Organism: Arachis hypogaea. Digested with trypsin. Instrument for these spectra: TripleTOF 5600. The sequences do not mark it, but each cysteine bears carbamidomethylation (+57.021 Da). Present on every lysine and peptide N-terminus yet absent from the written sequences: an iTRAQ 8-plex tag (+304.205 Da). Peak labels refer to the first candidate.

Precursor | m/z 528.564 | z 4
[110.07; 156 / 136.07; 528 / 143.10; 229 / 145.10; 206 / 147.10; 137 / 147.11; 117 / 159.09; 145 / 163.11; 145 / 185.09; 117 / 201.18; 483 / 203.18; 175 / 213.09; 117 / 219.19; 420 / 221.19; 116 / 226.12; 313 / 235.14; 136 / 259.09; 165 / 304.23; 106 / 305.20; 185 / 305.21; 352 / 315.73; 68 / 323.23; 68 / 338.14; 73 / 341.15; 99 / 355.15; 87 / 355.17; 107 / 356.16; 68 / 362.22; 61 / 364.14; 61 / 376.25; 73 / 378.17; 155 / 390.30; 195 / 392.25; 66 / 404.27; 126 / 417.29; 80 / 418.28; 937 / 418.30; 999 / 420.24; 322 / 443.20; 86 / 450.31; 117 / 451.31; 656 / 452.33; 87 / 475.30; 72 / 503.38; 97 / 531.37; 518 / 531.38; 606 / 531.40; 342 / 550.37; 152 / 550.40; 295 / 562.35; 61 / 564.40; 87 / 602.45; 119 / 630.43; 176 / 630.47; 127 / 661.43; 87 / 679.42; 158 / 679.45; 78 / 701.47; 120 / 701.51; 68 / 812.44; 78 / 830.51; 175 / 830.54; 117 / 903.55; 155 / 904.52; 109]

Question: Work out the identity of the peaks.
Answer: y1 +K = 451.31, y2 +V = 550.40, y3 +E = 679.42, b1 +L = 418.30, b2 +L = 531.38, b5 +VAE = 830.54, y3-H2O = 661.43, a1 = 390.30, a2 = 503.38, a3 = 602.45, internal DPQ = 341.15, imm(Y) = 136.07

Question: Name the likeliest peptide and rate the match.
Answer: LLVAEYVDPQEVK - probable, 95%

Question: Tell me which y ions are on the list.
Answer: y1, y2 and y3.